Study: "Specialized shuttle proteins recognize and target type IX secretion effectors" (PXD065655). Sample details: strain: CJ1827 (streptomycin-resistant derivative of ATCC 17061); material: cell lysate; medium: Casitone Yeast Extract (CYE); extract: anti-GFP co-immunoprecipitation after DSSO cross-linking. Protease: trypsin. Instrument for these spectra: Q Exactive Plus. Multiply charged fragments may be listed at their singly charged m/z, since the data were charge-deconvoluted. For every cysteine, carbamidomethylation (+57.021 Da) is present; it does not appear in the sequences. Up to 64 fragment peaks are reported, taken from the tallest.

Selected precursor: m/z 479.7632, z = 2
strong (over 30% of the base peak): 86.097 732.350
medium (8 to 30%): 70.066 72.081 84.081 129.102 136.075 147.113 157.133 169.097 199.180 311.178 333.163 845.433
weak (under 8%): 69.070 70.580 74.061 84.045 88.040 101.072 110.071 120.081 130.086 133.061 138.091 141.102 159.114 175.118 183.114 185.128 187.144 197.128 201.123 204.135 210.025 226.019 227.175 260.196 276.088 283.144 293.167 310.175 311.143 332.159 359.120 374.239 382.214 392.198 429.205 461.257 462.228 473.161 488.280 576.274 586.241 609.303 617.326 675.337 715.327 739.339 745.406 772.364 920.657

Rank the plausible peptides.
ILDENNLK
Estimated confidence: 0.99

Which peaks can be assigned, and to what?
L/I immonium 86.097
y6 732.350
a2 199.180
y7 845.433
y1-H2O 129.102
K-NH3 immonium 84.081
y1 147.113
int(DENN) 473.161
y1-NH3 130.086
b2 227.175
y5 617.326
y2 260.196
E-H2O immonium 84.045
y3 374.239
y6-NH3 715.327
y4 488.280
int(DEN) 359.120
D immonium 88.040

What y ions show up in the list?
y1, y2, y3, y4, y5, y6 and y7.

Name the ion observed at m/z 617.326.
The peak at m/z 617.326 is y5: the last 5 residues (ENNLK), charge 1+.